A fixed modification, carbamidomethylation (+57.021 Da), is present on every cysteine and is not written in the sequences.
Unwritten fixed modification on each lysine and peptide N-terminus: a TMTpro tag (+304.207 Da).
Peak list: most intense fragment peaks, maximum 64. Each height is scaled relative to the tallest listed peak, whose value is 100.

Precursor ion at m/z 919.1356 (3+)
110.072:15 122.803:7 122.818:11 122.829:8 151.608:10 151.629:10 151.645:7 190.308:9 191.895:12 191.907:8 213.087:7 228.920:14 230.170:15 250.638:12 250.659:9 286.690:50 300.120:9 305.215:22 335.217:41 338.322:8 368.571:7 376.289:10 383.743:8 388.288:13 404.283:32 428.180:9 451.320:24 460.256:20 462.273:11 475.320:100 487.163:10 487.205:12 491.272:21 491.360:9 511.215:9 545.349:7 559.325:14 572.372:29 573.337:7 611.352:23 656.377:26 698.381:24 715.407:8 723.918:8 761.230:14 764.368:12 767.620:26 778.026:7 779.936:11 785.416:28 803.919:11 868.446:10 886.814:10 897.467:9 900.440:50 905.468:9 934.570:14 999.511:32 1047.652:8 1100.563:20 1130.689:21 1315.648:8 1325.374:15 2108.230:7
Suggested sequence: VAPPPPALT(+79.97)PDSQTVDSSCK, 0.99
Mods: phosphorylation on T9
Elemental formula: C104[13C]14H194N25[15N]4O41PS
Calculated monoisotopic mass: 2754.3796 Da
Explained intensity: 49%
Species: Mus musculus
Order not shown by the fragments: P4-A7, P10-D11, S12-Q13
Interpreted peaks: PD internal 213.087; PDS internal 300.120; whole tag 305.215; a(1) 376.289; b(1) 404.283; PDSQ internal 428.180; y(1) 451.320; PPPPA internal 460.256; b(2) 475.320; b(3) 572.372; PPPPAL internal 573.337; y(2) 611.352; y(3) 698.381; y(11)(2+) 764.368; y(4) 785.416; y(5) 900.440; b(7) 934.570; y(6) 999.511; b(8) 1047.652; y(7) 1100.563; b(9)-H3PO4 1130.689; y(9) 1315.648

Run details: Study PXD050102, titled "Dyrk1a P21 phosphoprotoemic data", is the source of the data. Sample source (organism): Mus musculus. Sample details: material: whole brain; time: postnatal day 21; extract: phosphopeptide immunoaffinity enrichment. Digested with trypsin. The mass spectrometer used was Orbitrap Fusion, with HCD as the fragmentation method.